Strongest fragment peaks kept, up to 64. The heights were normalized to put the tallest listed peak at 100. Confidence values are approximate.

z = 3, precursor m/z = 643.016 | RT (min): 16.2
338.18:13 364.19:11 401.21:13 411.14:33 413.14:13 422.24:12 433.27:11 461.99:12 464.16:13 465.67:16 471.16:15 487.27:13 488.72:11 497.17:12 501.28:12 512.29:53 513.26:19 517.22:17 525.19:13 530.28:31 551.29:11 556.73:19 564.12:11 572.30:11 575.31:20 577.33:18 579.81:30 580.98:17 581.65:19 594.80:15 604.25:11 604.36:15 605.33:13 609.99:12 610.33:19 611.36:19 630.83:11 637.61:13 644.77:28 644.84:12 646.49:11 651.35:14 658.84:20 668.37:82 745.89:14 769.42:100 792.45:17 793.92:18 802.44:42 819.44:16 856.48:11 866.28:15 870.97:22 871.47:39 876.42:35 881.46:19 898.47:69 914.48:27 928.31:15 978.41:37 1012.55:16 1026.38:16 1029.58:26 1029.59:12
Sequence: VSHLRPEPLETGVSHLR [99%]
Share of listed intensity explained: 50%
Measured neutral mass: 1926.026 Da
Order not fixed by the main ion series: R5-E7, P8-L9, S14-R17
Marked peaks:
* 338.18 = internal-SHL
* 401.21 = b7-H2O^2+
* 512.29 = y4
* 579.81 = b10^2+
* 580.98 = y15^3+
* 609.99 = y16^3+
* 610.33 = y11-H2O^2+
* 611.36 = y5
* 651.35 = y6-NH3
* 658.84 = b12^2+
* 668.37 = y6
* 745.89 = y13^2+
* 769.42 = y7
* 793.92 = y14-NH3^2+
* 802.44 = y14^2+
* 819.44 = b7
* 870.97 = y15^2+
* 871.47 = y15^2+ 13C
* 898.47 = y8
* 914.48 = y16^2+
* 1012.55 = b9-NH3
* 1029.58 = b9

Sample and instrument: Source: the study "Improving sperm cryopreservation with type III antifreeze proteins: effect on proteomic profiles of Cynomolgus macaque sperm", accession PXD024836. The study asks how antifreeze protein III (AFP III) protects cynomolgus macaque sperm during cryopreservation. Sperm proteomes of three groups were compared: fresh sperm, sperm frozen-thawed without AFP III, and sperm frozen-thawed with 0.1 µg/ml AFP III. Sample details: organism: Macaca fascicularis; material: sperm. Proteolysis: trypsin. Which instrument? timsTOF Pro.